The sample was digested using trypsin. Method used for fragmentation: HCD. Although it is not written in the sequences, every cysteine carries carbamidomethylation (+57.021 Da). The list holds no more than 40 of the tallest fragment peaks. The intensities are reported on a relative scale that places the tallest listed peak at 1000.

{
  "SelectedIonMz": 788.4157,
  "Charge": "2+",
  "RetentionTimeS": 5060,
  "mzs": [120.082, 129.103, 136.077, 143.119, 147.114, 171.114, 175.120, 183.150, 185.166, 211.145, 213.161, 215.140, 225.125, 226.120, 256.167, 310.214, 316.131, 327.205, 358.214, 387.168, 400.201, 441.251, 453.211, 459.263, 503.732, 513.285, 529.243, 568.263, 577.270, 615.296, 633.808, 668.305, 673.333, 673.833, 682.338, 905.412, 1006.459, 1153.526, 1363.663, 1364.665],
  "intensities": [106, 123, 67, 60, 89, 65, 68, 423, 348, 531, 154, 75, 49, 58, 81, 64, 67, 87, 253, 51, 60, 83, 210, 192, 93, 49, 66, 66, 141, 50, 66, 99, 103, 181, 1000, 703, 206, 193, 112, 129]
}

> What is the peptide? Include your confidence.
1. VIPLFTPQCGKCR (confident)

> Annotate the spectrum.
y11++ 682.338 | y7 905.412 | IP internal 211.145 | IP-CO internal 183.150 | a2 185.166 | PLF internal 358.214 | y7++ 453.211 | y8 1006.459 | y9 1153.526 | PLFT internal 459.263 | b2 213.161 | y9++ 577.270 | y11 isotope 1364.665 | y11 1363.663 | immonium F 120.082 | y11-H2O++ 673.333 | y8++ 503.732 | y1 175.120 | y10++ 633.808 | y9-H2O++ 568.263 | b3 310.214 | PQ internal 226.120

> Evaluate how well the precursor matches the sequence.
The error is +6.8 ppm relative to the theoretical m/z of 788.4103.

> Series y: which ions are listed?
y1, y7, y8, y9, y10 and y11.